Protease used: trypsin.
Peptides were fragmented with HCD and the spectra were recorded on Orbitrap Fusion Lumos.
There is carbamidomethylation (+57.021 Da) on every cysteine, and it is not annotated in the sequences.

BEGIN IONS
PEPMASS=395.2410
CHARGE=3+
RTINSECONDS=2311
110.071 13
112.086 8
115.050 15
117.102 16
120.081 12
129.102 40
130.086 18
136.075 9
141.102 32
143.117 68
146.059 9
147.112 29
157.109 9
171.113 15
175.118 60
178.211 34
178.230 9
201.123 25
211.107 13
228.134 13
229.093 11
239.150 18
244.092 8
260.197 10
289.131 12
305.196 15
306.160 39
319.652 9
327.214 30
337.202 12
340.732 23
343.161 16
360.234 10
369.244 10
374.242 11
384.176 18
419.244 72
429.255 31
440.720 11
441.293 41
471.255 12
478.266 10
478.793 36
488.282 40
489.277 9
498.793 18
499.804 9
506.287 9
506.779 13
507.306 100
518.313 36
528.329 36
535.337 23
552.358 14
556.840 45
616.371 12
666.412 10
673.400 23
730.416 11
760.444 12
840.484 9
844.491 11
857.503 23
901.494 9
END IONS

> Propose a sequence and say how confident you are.
AVRPK(gg)VLMR
Assignment confidence: 0.99

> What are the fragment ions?
ion	m/z
y1	175.118
y2	306.160
y3	419.244
y4	518.313
y5	760.444
y6	857.503
y6(2+)	429.255
y7(2+)	507.306
y8(2+)	556.840
b2	171.113
b3	327.214
y1-H2O	157.109
y2-NH3	289.131
y6-NH3	840.484
y7-NH3(2+)	498.793
a2	143.117
imm R-NH3	112.086

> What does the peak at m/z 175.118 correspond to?
The peak at m/z 175.118 comes from y1, that is, the last residue (R), charge 1+.